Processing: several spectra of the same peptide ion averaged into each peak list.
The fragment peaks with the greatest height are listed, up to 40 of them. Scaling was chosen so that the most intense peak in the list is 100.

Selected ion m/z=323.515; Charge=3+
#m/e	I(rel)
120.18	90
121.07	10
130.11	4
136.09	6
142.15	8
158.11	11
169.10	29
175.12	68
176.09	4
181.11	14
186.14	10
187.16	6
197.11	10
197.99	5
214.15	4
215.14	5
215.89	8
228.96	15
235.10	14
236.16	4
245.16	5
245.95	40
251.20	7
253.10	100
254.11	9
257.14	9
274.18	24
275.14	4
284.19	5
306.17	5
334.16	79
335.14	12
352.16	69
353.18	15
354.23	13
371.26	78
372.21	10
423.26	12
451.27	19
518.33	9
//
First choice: HDVVFPVR [99%]
PTMs: none; Formula: C45H69N13O11; Share of listed intensity explained: 71%; Order not fixed by the main ion series: H1-D2
What each peak is: 120.18 -> imm. F, 158.11 -> y1-NH3+, 175.12 -> y1+, 186.14 -> y3++, 235.10 -> b2-H2O+, 253.10 -> b2+, 257.14 -> y2-NH3+, 274.18 -> y2+, 334.16 -> b3-H2O+, 352.16 -> b3+, 353.18 -> b3+ isotope, 371.26 -> y3+, 372.21 -> y3+ isotope, 451.27 -> b4+, 518.33 -> y4+

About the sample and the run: Material from Zea mays was analysed. Peptides were fragmented with HCD. The fragment scans are low resolution (about ±0.5 m/z).